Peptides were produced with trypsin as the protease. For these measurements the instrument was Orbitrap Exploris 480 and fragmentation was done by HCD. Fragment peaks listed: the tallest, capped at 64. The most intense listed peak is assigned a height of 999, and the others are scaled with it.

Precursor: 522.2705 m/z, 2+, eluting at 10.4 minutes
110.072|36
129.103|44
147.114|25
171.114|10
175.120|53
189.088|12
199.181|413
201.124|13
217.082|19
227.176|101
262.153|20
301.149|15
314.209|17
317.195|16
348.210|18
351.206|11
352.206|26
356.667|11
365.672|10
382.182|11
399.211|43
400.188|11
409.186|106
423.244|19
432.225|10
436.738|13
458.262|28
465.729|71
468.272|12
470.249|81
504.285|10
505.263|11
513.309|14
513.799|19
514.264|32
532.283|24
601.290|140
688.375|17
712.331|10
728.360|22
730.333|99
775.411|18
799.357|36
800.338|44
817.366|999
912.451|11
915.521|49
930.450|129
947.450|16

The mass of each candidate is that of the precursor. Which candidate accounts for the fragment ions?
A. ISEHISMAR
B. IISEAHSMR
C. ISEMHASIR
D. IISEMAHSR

Best fit: D
Ion types: b and y; matched: 4 for A, 11 for B, 4 for C and 14 for D.

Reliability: 0.99
Fragment assignments: y1 +R = 175.120, y2 +S = 262.153, y3 +H = 399.211, y4 +A = 470.249, y5 +M = 601.290, y5²⁺ = 301.149, y6 +E = 730.333, y6²⁺ = 365.672, y7 +S = 817.366, y7²⁺ = 409.186, y8 +I = 930.450, y8²⁺ = 465.729, b2 +II = 227.176, b3 +S = 314.209, y3-NH3 = 382.182, y6-H2O²⁺ = 356.667, y7-H2O = 799.357, y7-NH3 = 800.338, a2 = 199.181, int. SE-CO = 189.088, int. IS = 201.124, int. SE = 217.082, imm(H) = 110.072